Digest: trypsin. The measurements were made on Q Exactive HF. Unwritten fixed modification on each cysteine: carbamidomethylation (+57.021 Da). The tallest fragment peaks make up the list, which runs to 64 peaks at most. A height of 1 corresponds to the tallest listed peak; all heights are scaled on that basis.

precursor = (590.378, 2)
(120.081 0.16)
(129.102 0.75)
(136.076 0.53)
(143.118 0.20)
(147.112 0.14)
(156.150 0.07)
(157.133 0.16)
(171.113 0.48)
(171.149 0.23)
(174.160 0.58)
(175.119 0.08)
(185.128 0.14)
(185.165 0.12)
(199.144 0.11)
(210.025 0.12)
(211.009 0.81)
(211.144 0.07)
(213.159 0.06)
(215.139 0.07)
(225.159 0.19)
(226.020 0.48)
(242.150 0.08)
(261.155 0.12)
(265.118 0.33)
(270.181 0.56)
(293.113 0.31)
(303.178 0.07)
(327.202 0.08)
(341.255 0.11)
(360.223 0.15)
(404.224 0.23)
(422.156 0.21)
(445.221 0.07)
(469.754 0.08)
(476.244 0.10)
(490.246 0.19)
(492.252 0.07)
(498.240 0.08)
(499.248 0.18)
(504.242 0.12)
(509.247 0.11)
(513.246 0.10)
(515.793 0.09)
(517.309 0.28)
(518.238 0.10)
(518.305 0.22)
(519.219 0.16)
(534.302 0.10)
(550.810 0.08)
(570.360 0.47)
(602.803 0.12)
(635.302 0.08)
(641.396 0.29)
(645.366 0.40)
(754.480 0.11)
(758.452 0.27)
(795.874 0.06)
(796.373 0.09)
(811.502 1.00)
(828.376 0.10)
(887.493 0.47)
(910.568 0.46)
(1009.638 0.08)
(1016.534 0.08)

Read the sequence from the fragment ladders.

The uncharged mass of the precursor at m/z 590.378 (2+) is 1178.741 Da.

The y series goes from the C-terminus, and its starting value is water plus a proton (19.018):
y1 147.112: +128.094 = K
y2 261.155: +114.043 = N
y3 360.223: +99.068 = V
y5 570.360: +210.137 = a gap, perhaps L/I + P
y6 641.396: +71.036 = A
y7 754.480: +113.084 = L/I
y8 811.502: +57.022 = G
y9 910.568: +99.066 = V
y10 1009.638: +99.070 = V
Mass difference, last y ion to MH+: 170.11 = a gap, perhaps A + V, or G + L/I

b series, read from the N-terminus, beginning at a proton (1.007):
b2 171.113: +170.106 = a gap, perhaps A + V, or G + L/I
b3 270.181: +99.068 = V

What the steps support is <gap 170.106>VVGLA<gap 210.137>VNK; they leave the rest open. Mass does not tell L from I, so L stands for either.

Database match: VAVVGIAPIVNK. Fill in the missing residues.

VA weighs 170.106, for the gap of 170.106.
PI weighs 210.137, for the gap of 210.137.
Its calculated mass is 1178.739 Da, and the precursor gives 1178.741.

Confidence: firm
Ions assigned: 129.102 y1-H2O; 143.118 a2; 147.112 y1; 171.113 b2; 242.150 int GIA; 261.155 y2; 270.181 b3; 327.202 int IVN; 360.223 y3; 570.360 y5; 641.396 y6; 754.480 y7; 811.502 y8; 910.568 y9; 1009.638 y10